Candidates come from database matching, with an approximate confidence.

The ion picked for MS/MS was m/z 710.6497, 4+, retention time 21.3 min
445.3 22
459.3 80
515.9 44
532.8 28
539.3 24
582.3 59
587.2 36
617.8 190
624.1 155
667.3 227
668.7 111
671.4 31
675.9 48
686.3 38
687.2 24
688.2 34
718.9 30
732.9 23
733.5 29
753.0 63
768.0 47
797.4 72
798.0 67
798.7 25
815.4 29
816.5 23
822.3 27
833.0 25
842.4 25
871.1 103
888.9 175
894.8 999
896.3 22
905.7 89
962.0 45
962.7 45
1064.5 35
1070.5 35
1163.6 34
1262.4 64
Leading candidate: [TMT6plex]-NK[TMT6plex]SEITDEEYK[TMT6plex]EFYK[TMT6plex] (prob. 99%)
Theoretical neutral mass: 2838.5463 Da | Intensity explained: 21% | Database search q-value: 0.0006 | Source protein: Chaperone protein HtpG (htpG, P0A6Z5) | Position in protein: 237-251 | Taxon: Escherichia coli
Fragment assignments:
459.3 → b4^2+
515.9 → b5^2+
539.3 → y2
624.1 → b7^2+
668.7 → y6^2+
686.3 → y3
732.9 → y7^2+
753.0 → b9^2+
815.4 → y4
905.7 → y10^2+
962.0 → y11^2+

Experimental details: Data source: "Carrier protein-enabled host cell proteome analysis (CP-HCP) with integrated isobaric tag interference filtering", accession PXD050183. Sample source (organism): Escherichia coli. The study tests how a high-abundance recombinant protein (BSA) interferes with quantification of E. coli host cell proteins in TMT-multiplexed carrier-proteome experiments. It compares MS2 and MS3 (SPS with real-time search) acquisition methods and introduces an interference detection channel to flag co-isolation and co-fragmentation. Conditions of this sample: strain: DH5-alpha; material: cell lysate digest; medium: LB broth. Enzymatic digestion was performed using trypsin. These are CID spectra acquired on Orbitrap Fusion. Fragment m/z values are accurate only to about 0.5.